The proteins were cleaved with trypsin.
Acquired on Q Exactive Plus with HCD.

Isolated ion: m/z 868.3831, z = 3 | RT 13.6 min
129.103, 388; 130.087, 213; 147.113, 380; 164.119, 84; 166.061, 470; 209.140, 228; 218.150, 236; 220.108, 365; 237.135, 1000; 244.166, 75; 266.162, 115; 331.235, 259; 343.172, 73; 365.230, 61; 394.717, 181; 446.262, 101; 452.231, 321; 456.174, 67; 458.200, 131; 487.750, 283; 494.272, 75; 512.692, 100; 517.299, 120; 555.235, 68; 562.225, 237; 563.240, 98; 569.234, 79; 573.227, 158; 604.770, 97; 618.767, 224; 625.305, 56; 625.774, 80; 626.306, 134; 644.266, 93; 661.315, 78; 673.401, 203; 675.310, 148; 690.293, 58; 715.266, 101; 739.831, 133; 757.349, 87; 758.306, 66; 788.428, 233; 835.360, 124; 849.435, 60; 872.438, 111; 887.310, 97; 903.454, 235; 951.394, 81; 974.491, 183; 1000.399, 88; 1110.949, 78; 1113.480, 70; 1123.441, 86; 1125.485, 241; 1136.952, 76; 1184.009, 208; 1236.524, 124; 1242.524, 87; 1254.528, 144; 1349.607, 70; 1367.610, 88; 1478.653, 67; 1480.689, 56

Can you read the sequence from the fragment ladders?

Charge 3+ and m/z 868.3831 put the neutral mass of the precursor at 2602.127 Da.

y series, read from the C-terminus, beginning at water plus a proton (19.018):
y1 147.113: +128.095 = K
y2 218.150: +71.037 = A
y3 331.235: +113.085 = L/I
y4 446.262: +115.027 = D
y5 517.299: +71.037 = A
y6 673.401: +156.102 = R
y7 788.428: +115.027 = D
y8 903.454: +115.026 = D
y9 974.491: +71.037 = A
y10 1125.485: +150.994 = C(+47.98)
y11 1254.528: +129.043 = E
y12 1367.610: +113.082 = L/I
y13 1480.689: +113.079 = L/I
Delta mass, final y ion to intact peptide (MH+): 1122.45 = residues left unassigned

b ladder (N-terminus first), start = proton (1.007):
b2 237.135: +236.128 = a gap (could be H + V, in either order)
b3 365.230: +128.095 = K
b4 494.272: +129.042 = E
b(n) 951.394: +457.122 = residues left unassigned
b(n) 1123.441: +172.047 = a gap (could be D + G, in either order)
b(n) 1236.524: +113.083 = L/I
b(n) 1349.607: +113.083 = L/I
b(n) 1478.653: +129.046 = E

From these steps alone: [236.128]KE[457.122][172.047]LLEC[Trioxidation]ADDRADLAK. I and L are not distinguished.

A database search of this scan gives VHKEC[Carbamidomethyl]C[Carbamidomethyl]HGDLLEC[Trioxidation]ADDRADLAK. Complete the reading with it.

- VH: calculated 236.127, observed 236.128
- C[Carbamidomethyl]C[Carbamidomethyl]H: calculated 457.120, observed 457.122
- GD: calculated 172.048, observed 172.047
Total: 2602.121 Da calculated, 2602.127 Da from the precursor.

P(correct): 0.90
Assignments: [(147.113, "y1"), (218.150, "y2"), (331.235, "y3"), (446.262, "y4"), (517.299, "y5"), (673.401, "y6"), (788.428, "y7"), (394.717, "y7^2"), (903.454, "y8"), (452.231, "y8^2"), (974.491, "y9"), (487.750, "y9^2"), (1125.485, "y10"), (1254.528, "y11"), (1367.610, "y12"), (1480.689, "y13"), (1184.009, "y20^2"), (835.360, "y21^3"), (237.135, "b2"), (365.230, "b3"), (494.272, "b4"), (951.394, "b7"), (1123.441, "b9"), (562.225, "b9^2"), (1236.524, "b10"), (618.767, "b10^2"), (1349.607, "b11"), (675.310, "b11^2"), (1478.653, "b12"), (739.831, "b12^2"), (1136.952, "b19^2"), (129.103, "y1-18"), (130.087, "y1-17"), (1110.949, "y19-18^2"), (209.140, "a2"), (266.162, "internal HK"), (343.172, "internal DRA"), (458.200, "internal ADDR"), (555.235, "internal HKEC[Carbamidomethyl]")]